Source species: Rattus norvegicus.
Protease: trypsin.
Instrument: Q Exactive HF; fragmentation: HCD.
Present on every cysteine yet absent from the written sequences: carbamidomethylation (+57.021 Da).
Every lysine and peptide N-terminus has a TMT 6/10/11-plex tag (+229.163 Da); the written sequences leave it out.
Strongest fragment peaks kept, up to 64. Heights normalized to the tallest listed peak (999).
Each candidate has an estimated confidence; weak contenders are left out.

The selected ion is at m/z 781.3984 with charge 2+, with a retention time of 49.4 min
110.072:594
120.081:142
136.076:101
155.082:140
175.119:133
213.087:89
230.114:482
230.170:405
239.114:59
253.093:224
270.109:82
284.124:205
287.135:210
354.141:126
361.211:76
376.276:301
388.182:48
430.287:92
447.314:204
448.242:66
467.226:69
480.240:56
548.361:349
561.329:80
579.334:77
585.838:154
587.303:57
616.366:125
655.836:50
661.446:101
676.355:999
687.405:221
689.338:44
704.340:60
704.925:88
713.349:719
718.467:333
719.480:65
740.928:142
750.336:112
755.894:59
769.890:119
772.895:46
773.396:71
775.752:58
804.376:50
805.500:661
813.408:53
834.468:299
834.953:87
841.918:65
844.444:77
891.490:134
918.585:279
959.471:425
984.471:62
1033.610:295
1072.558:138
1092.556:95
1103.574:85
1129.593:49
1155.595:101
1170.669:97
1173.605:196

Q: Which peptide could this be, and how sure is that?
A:
1) SIWAFGPDATGPN | 99%

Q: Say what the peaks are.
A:
ion	m/z
F immonium	120.081
y2-NH3	213.087
y2	230.114
whole tag	230.170
y3-NH3	270.109
y3	287.135
y4	388.182
b2	430.287
b3	616.366
b4	687.405
b5	834.468
b6	891.490
b8	1103.574

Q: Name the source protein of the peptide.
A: 116 kDa U5 small nuclear ribonucleoprotein component (Eftud2, F1LM66), residues 728 to 740.

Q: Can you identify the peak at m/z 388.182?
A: The peak at m/z 388.182 is y4: the last 4 residues (TGPN), charge 1+.